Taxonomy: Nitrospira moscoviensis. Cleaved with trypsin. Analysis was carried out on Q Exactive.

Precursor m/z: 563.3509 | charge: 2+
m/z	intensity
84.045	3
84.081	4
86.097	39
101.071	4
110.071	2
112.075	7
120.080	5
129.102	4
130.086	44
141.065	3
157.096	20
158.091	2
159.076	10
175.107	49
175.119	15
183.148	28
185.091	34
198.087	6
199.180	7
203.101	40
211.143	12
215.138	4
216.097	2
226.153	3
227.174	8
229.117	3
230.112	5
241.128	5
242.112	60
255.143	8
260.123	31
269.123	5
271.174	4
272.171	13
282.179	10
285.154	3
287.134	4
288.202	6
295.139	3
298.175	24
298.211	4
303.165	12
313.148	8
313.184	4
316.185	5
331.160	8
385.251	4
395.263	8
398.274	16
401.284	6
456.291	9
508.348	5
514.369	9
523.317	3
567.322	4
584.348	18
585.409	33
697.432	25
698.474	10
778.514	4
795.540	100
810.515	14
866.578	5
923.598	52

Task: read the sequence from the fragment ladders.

The precursor at m/z 563.3509, charge 2+, has a neutral mass of 1124.687 Da.

y-ion series, C-terminus onward, starting at 19.018 (water plus a proton):
y1 175.119: +156.101 = R
y2 288.202: +113.083 = L/I
y3 401.284: +113.082 = L/I
y4 514.369: +113.085 = L/I
y5 585.409: +71.040 = A
y7 795.540: +210.131 = tentatively L/I + P, order unknown
y8 866.578: +71.038 = A
y9 923.598: +57.020 = G
Subtract the last y ion from the whole peptide (MH+): 202.10 = tentatively A + M, or T + T, order unknown

b series | from N-terminus | start H+ (1.007):
b2 203.101: +202.094 = tentatively A + M, or T + T, order unknown
b3 260.123: +57.022 = G
b4 331.160: +71.037 = A

Together the steps give <gap 202.094>GA<gap 210.131>ALLLR, with each open stretch written as its mass. Leu and Ile weigh the same, so both are written L.

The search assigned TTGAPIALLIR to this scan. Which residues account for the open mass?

TT weighs 202.095, for the gap of 202.094.
PI weighs 210.137, for the gap of 210.131.
Calculated mass 1124.692 Da; observed 1124.687 Da.

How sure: confident
Fragment matches: 86.097 imm(L/I), 141.065 internal-TG-H2O, 158.091 y1-NH3, 159.076 internal-TG, 175.107 a2, 175.119 y1, 183.148 internal-PI-CO, 185.091 b2-H2O, 199.180 internal-LL-CO, 203.101 b2, 211.143 internal-PI, 227.174 internal-LL, 230.112 internal-TGA, 242.112 b3-H2O, 260.123 b3, 271.174 y2-NH3, 282.179 internal-API, 288.202 y2, 298.211 internal-IAL, 303.165 a4, 313.148 b4-H2O, 331.160 b4, 395.263 internal-PIAL, 398.274 y7++, 401.284 y3, 508.348 internal-PIALL, 514.369 y4, 585.409 y5, 778.514 y7-NH3, 795.540 y7, 866.578 y8, 923.598 y9